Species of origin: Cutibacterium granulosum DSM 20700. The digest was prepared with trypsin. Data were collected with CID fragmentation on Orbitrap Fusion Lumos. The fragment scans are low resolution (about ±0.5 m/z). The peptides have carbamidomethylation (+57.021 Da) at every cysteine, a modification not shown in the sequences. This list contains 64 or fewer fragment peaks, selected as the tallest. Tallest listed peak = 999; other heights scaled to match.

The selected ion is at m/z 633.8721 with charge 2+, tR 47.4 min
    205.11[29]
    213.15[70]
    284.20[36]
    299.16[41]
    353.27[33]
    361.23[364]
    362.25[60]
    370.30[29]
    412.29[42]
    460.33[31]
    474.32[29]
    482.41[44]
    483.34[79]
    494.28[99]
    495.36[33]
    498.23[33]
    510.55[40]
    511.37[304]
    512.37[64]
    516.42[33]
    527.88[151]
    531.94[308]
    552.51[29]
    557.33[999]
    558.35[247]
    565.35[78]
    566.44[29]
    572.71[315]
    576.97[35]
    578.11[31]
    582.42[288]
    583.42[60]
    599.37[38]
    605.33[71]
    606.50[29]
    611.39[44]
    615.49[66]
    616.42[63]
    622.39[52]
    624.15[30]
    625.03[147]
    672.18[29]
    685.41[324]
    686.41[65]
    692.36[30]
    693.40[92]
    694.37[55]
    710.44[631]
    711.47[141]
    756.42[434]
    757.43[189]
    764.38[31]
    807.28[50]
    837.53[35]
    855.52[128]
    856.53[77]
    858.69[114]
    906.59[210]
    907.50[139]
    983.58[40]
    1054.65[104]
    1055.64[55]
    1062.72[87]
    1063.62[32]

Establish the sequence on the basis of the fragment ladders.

Precursor m/z 633.8721 at 2+ works out to 1265.730 Da neutral mass.

We read the y series from the C-terminus, starting from water plus a proton (19.018):
y1 205.11: +186.09 = W
y2 361.23: +156.12 = R
y3 460.33: +99.10 = V
y4 557.33: +97.00 = P
y5 685.41: +128.08 = K/Q
y6 756.42: +71.01 = A
y7 855.52: +99.10 = V
y8 983.58: +128.06 = K/Q
y9 1054.65: +71.07 = A
Beyond the last y ion, up to the whole peptide (MH+): 212.09 = possibly D + P, or L/I + V (order not shown)

From a start of one proton (1.007), the b ions read from the N-terminal end:
b2 213.15: +212.14 = possibly D + P, or L/I + V (order not shown)
b3 284.20: +71.05 = A
b4 412.29: +128.09 = K/Q
b5 511.37: +99.08 = V
b6 582.42: +71.05 = A
b7 710.44: +128.02 = K/Q
b9 906.59: +196.15 = possibly P + V (order not shown)
b10 1062.72: +156.13 = R
MH+ less water exceeds the last b ion by 186.01, corresponding to W

So far the sequence reads {212.14}A(K/Q)VA(K/Q)PVRW, with masses in place of the unread parts.

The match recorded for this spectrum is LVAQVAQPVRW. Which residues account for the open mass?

212.14 = LV (calculated 212.152)
Calculated mass 1265.724 Da; observed 1265.730 Da.

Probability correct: 99%
Fragment annotation:
205.11 → y1
213.15 → b2
284.20 → b3
361.23 → y2
362.25 → y2 13C
412.29 → b4
460.33 → y3
494.28 → b5-NH3
495.36 → b5-NH3 13C
511.37 → b5
512.37 → b5 13C
527.88 → y9^2+
531.94 → b10^2+
557.33 → y4
558.35 → y4 13C
565.35 → b6-NH3
566.44 → b6-NH3 13C
582.42 → b6
583.42 → b6 13C
625.03 → parent-H2O^2+
685.41 → y5
686.41 → y5 13C
692.36 → b7-H2O
693.40 → b7-NH3
694.37 → b7-NH3 13C
710.44 → b7
711.47 → b7 13C
756.42 → y6
757.43 → y6 13C
837.53 → y7-H2O
855.52 → y7
856.53 → y7 13C
906.59 → b9
907.50 → b9 13C
983.58 → y8
1054.65 → y9
1055.64 → y9 13C
1062.72 → b10
1063.62 → b10 13C